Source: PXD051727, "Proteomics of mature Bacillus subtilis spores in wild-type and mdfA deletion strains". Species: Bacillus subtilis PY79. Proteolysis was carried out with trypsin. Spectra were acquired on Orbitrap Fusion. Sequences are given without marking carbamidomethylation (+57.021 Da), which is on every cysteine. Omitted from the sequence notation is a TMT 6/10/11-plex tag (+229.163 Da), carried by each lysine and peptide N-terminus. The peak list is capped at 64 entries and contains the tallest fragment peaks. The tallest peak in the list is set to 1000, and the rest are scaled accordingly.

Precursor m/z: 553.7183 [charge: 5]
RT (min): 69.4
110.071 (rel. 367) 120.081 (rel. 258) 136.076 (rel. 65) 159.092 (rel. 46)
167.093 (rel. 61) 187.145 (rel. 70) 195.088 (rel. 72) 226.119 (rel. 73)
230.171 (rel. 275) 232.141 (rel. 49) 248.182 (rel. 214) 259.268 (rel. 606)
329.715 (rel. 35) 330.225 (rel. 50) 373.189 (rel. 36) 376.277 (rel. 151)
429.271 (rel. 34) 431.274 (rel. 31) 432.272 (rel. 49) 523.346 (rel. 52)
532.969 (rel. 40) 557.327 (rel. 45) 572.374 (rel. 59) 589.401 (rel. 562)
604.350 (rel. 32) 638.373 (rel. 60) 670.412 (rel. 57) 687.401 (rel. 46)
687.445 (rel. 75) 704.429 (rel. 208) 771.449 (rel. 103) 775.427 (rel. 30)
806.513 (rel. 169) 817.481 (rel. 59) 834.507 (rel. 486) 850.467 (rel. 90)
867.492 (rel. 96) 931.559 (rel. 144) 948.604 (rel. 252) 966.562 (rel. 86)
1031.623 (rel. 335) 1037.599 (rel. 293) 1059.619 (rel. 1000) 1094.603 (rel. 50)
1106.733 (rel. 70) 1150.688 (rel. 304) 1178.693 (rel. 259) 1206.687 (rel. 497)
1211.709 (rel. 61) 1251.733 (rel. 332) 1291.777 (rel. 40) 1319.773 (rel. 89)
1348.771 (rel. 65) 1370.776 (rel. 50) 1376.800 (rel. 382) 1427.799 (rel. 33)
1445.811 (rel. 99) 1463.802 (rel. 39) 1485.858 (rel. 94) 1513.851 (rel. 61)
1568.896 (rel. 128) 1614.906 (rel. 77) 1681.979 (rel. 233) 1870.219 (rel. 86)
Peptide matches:
  RSTIFPQFIGHTIAVYDGRK (prob. 99%)
Molecular formula: C122[13C]8H204N32[15N]2O32; Matched intensity: 75%; Protein: Small ribosomal subunit protein uS19 (rpsS, P21476); Position in protein: 37-56
Matched peaks: y1 = 376.277, y3 = 589.401, y4 = 704.429, y5 = 867.492, y6 = 966.562, y7 = 1037.599, y8 = 1150.688, y9 = 1251.733, y11 = 1445.811, b4 = 687.445, b5 = 834.507, b6 = 931.559, b7 = 1059.619, b8 = 1206.687, b9 = 1319.773, b10 = 1376.800, b11 = 1513.851, b12 = 1614.906, y3-NH3 = 572.374, y4-NH3 = 687.401, y5-NH3 = 850.467, y10-H2O = 1370.776, y11-H2O = 1427.799, b3-NH3 = 557.327, b4-NH3 = 670.412, b5-NH3 = 817.481, a5 = 806.513, a7 = 1031.623, a8 = 1178.693, a9 = 1291.777, a11 = 1485.858, internal GH-CO = 167.093, internal GH = 195.088, internal PQ = 226.119, internal FPQ = 373.189, immonium H = 110.071, immonium F = 120.081, immonium Y = 136.076, tag ion = 230.171